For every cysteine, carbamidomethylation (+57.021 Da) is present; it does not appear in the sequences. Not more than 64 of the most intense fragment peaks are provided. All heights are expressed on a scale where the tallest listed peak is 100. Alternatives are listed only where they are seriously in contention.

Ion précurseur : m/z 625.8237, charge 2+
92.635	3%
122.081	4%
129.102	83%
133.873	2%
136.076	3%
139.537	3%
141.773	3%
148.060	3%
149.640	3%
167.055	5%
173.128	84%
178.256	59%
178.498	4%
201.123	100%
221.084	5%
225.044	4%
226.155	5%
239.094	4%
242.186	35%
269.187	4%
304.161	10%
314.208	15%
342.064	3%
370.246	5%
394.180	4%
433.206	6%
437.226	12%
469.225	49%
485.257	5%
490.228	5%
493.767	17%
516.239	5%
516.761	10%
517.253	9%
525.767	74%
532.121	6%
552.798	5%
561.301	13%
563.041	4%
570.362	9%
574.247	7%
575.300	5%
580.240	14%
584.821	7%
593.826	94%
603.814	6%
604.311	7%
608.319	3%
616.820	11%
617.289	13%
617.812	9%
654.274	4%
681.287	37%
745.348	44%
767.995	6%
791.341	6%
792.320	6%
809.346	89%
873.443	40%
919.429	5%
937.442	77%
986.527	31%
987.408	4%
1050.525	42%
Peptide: TVIKQTM[Oxidation]ERE
Assignment confidence: 0.99
Modified residues: oxidation on M7; Monoisotopic mass: 1249.6336 Da; Intensity explained: 77%; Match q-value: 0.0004; Neutral mass: 1249.633 Da; Order not shown by the fragments: none
Assignments: 148.060: y1 | 173.128: a2 | 201.123: b2 | 242.186: internal IK | 304.161: y2 | 314.208: b3 | 370.246: internal IKQ | 433.206: y3 | 437.226: y7-CH4SO(2+) | 469.225: y7(2+) | 493.767: y8-CH4SO(2+) | 516.239: y4-CH4SO | 516.761: y8-H2O(2+) | 517.253: y8-NH3(2+) | 525.767: y8(2+) | 570.362: b5 | 575.300: y9(2+) | 580.240: y4 | 593.826: prec-CH4SO(2+) | 616.820: prec-H2O(2+) | 617.289: y5-CH4SO | 681.287: y5 | 745.348: y6-CH4SO | 791.341: y6-H2O | 792.320: y6-NH3 | 809.346: y6 | 873.443: y7-CH4SO | 919.429: y7-H2O | 937.442: y7 | 986.527: y8-CH4SO | 1050.525: y8

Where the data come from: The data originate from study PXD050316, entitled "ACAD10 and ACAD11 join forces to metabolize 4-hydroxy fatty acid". The sample material stems from Homo sapiens. The study examines how ACAD10 and ACAD11 metabolize 4-hydroxy fatty acids and how ACAD10 is internally cleaved during maturation. This dataset contains proteomic analysis of HA-tagged ACAD10 pulled down from HepG2 cells, used to map the internal cleavage site of ACAD10 by searching with trypsin or GluC (semi-specific) digestion settings. The digest was prepared with Glu-C. Fragmentation was carried out by HCD, with Orbitrap Fusion Lumos as the instrument.